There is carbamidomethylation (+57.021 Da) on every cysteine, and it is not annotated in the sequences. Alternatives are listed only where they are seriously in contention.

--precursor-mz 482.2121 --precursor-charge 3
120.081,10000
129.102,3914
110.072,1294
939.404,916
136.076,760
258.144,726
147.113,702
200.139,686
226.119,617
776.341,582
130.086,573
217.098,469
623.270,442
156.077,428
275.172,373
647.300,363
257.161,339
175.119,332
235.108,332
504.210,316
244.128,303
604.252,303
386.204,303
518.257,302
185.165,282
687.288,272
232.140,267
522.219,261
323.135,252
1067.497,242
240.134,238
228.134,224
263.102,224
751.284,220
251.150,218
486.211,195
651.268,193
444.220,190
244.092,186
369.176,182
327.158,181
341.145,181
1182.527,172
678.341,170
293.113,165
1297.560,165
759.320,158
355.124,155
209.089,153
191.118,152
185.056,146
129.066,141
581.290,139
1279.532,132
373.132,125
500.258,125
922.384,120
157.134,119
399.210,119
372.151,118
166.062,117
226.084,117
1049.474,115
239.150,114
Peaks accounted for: 147.113 (y1), 275.172 (y2), 518.257 (y4), 647.300 (y5), 776.341 (y6), 939.404 (y7), 1067.497 (y8), 1182.527 (y9), 1297.560 (y10), 263.102 (b2), 129.102 (y1-18), 130.086 (y1-17), 257.161 (y2-18), 258.144 (y2-17), 386.204 (y3-18), 759.320 (y6-17), 922.384 (y7-17), 1279.532 (y10-18), 235.108 (a2), 226.084 (EN-18 internal), 244.092 (EN internal), 244.128 (DK internal), 293.113 (YE internal), 355.124 (EEN-18 internal), 372.151 (NEQ internal), 373.132 (EEN internal), 522.219 (DDKY internal), 120.081 (immonium F), 136.076 (immonium Y)
Peptide call: FDDKYEENEQK (confidence 0.99)
Modified residues: none | Error: -0.6 ppm | Order taken from the database: N8-E9

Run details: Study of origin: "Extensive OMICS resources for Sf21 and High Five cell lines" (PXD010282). The study covers Spodoptera frugiperda and Trichoplusia ni. Experimental condition: strain: Sf21; material: cells; extract: tryptic peptides, high pH reversed-phase prefractionated; method: MaxQuant Andromeda peak list, HCD FTMS. Digestion enzyme: trypsin. Peaks come from MaxQuant's processed lists, in which most multiply charged fragments are given as 1+.